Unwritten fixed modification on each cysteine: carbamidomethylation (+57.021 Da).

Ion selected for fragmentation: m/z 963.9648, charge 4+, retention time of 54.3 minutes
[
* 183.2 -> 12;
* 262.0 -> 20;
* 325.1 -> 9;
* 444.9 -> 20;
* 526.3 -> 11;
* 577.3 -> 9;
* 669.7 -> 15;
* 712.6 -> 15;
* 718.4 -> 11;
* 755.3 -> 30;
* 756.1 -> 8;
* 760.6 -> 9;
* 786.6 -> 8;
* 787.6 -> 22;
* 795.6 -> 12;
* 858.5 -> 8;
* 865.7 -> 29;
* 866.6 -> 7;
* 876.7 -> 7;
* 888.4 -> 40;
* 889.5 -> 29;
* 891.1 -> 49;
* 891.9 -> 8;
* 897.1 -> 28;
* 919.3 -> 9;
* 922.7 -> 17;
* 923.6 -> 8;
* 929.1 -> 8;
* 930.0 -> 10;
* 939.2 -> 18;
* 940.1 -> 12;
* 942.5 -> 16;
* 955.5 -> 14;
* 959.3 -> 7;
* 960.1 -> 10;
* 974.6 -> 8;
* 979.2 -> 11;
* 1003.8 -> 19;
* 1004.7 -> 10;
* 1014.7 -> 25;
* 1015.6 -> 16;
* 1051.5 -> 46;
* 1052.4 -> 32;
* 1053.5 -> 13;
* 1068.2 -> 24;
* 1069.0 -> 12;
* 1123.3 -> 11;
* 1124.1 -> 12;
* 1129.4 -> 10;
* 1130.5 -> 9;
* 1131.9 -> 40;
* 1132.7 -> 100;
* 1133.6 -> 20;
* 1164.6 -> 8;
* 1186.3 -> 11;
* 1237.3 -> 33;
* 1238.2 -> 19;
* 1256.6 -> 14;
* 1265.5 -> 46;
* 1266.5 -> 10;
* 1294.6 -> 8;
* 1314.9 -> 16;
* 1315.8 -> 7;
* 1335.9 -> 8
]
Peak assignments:
y8	888.4
y8++	444.9
y9	1051.5
y9++	526.3
y10	1164.6
y11	1265.5
y14++	795.6
b14++	760.6
b16++	865.7
b17++	939.2
b18++	1003.8
b18+++	669.7
b19++	1068.2
b19+++	712.6
b20++	1131.9
b20+++	755.3
b21+++	787.6
b22++	1237.3
b23++	1294.6
b17-H2O++	930.0
b24-H2O++	1335.9
prec-H2O++++	959.3
y8 13C	889.5
y9 13C	1052.4
y11 13C	1266.5
Call: RYGHGVSEEDKGFGPIFEEQPINTIYPEESLEGK selected as M+1
ID confidence: 0.45
Not ruled out: RYGHGVSEEDKGFGPIFEEQPIN(deam)TIYPEESLEGK 0.20; RYGHGVSEEDKGFGPIFEEQ(deam)PINTIYPEESLEGK 0.15; other 0.20
Precursor neutral mass: 3851.830 Da (M+1 peak)

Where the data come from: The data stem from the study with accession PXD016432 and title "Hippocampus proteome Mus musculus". The origin of the sample is Mus musculus. The digesting enzyme was trypsin. How were the spectra acquired? On Orbitrap Fusion ETD, using HCD. Expect fragment mass errors of up to 0.5 m/z.